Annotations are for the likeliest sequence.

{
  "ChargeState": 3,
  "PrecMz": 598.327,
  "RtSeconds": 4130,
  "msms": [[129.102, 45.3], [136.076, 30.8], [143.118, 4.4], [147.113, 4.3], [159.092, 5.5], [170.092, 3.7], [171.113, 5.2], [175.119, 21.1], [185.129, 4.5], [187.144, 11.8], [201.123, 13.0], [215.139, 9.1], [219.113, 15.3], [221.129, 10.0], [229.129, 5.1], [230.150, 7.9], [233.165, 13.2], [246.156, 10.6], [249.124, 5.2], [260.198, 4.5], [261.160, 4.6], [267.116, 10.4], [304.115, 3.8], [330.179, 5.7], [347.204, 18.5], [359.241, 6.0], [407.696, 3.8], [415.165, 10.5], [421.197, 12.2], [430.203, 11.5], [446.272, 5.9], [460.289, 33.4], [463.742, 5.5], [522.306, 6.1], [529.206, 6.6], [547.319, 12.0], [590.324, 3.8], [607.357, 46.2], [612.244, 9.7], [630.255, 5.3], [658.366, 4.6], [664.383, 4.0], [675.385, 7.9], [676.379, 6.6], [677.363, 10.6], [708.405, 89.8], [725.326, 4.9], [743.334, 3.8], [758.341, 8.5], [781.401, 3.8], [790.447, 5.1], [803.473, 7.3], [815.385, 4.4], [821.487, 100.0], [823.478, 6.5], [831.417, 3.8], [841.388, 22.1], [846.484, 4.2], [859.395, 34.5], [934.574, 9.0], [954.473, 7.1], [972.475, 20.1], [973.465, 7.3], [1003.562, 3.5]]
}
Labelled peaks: {"y7": 821.49, "y6": 708.41, "y5": 607.36, "b8": 859.40, "y4": 460.29, "b8-H2O": 841.39, "y1": 175.12, "b9": 972.48, "y3": 347.20, "int. FL-CO": 233.17, "b8-H2O++": 421.20, "int. TI-CO": 187.14, "b8++": 430.20, "y2": 246.16, "int. PGME": 415.17, "int. TF-CO": 221.13, "int. TI": 215.14, "y8": 934.57, "b2": 230.15, "y7-H2O": 803.47, "b9-H2O": 954.47, "int. PGMEN": 529.21, "y3-NH3": 330.18, "int. PGMENT": 630.26, "int. TF": 249.12, "y2-NH3": 229.13, "int. FL": 261.16, "y5-NH3": 590.32}
Plausible peptides:
- KTPGMENTIITFLTAR 99%
Modifications: none
Theoretical neutral mass: 1791.9553 Da
Bond coverage: 9 of 15
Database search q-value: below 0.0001
Measured neutral mass: 1791.959 Da
Residues whose order the peaks leave open: K1-T2, P3-T8

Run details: Organism of origin: Maribacter sp. MAR_2009_72. Cells pelleted, bead-beating lysis, short SDS-PAGE run, in-gel trypsin digestion, C18 desalting; EASY-nLC 1200 with self-packed C18 column, 85 min gradient, Q Exactive HF data-dependent top 15 acquisition, label-free quantification. Experimental condition: strain: MAR_2009_72 (DSM 29384); material: cells; medium: HaHa_100V with 0.3 g/L casamino acids; treatment: galactose; dose: 2 g/L; time: harvest at OD600 0.25. The proteins underwent trypsin digestion. Instrument: Q Exactive HF; fragmentation: HCD.